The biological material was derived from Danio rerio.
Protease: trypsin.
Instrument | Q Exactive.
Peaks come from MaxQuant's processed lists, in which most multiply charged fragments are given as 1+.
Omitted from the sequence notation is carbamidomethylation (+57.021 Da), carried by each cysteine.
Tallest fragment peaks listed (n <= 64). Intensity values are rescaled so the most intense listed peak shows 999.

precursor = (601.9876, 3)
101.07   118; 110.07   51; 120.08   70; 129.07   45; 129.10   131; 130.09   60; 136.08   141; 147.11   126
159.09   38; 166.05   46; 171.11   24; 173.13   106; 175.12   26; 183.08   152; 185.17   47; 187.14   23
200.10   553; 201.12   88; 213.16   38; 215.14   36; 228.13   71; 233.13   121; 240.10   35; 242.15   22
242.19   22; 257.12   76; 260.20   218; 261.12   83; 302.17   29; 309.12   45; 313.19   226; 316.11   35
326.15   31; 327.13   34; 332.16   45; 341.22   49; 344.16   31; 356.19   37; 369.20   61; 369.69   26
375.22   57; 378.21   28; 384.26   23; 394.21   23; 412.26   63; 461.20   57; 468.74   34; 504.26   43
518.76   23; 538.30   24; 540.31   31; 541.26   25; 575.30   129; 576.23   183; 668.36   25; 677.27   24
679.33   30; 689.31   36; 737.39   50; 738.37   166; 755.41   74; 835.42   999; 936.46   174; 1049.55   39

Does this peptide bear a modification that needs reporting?
Modifications to report: none.

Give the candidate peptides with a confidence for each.
- AQIVQQSLTPYAEDLK (very strong)

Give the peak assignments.
147.11 (y1), 260.20 (y2), 375.22 (y3), 504.26 (y4), 575.30 (y5), 738.37 (y6), 835.42 (y7), 936.46 (y8), 468.74 (y8^2), 1049.55 (y9), 200.10 (b2), 313.19 (b3), 412.26 (b4), 540.31 (b5), 755.41 (b7), 129.10 (y1-H2O), 130.09 (y1-NH3), 242.19 (y2-H2O), 183.08 (b2-NH3), 737.39 (b7-H2O), 384.26 (a4), 173.13 (internal-SL-CO), 185.17 (internal-IV-CO), 187.14 (internal-LT-CO), 201.12 (internal-SL), 213.16 (internal-IV), 215.14 (internal-LT), 228.13 (internal-VQ), 233.13 (internal-PY-CO), 242.15 (internal-QI), 257.12 (internal-QQ), 261.12 (internal-PY), 302.17 (internal-SLT), 316.11 (internal-AED), 326.15 (internal-QQS-H2O), 332.16 (internal-PYA), 341.22 (internal-QIV), 344.16 (internal-QQS), 356.19 (internal-VQQ), 461.20 (internal-PYAE), 576.23 (internal-PYAED), 689.31 (internal-PYAEDL), 101.07 (imm Q), 136.08 (imm Y)

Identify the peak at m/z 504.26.
The ion observed at m/z 504.26 is y4. It represents the last 4 residues (EDLK), charge 1+.

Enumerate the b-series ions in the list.
b2, b3, b4, b5 and b7.

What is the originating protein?
Apolipoprotein A-IV (apoa4b.1, Q3B7G4), residues 215 to 230.

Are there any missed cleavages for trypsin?
None present.